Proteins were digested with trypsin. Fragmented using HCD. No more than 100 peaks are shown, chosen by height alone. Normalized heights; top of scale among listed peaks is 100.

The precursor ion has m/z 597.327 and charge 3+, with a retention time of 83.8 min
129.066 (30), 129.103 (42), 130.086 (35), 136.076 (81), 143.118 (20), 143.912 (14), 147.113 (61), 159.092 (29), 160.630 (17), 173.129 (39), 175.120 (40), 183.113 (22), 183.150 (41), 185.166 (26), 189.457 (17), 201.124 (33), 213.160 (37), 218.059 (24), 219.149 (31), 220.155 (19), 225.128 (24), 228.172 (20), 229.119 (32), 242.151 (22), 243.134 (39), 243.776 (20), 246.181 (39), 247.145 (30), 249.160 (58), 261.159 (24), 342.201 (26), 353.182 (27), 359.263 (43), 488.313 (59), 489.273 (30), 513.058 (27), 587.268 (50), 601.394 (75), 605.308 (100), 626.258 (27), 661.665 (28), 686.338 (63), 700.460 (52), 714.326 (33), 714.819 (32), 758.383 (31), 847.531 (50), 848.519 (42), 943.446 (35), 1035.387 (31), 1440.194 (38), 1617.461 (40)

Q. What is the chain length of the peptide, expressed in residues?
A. Number of residues: 15.

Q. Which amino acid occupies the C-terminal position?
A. Lysine (K)

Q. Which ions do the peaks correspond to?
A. y1 at 147.113, y2 at 246.181, y3 at 359.263, y4 at 488.313, y5 at 601.394, y6 at 700.460, y7 at 847.531, b2 at 228.172, b5 at 587.268, b6 at 686.338, b8 at 943.446, y1-H2O at 129.103, y1-NH3 at 130.086, internal VLE at 342.201, internal FVLE at 489.273

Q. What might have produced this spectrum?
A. KVEDDVEQFVLEIVK
P(correct): 0.99

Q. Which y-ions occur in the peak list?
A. y1, y2, y3, y4, y5, y6 and y7.

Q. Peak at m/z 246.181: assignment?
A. Peak at m/z 246.181, assigned y2: the last 2 residues (VK), charge 1+.

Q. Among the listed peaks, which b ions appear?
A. b2, b5, b6 and b8.

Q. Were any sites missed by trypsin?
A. Missed sites: 1, after K1.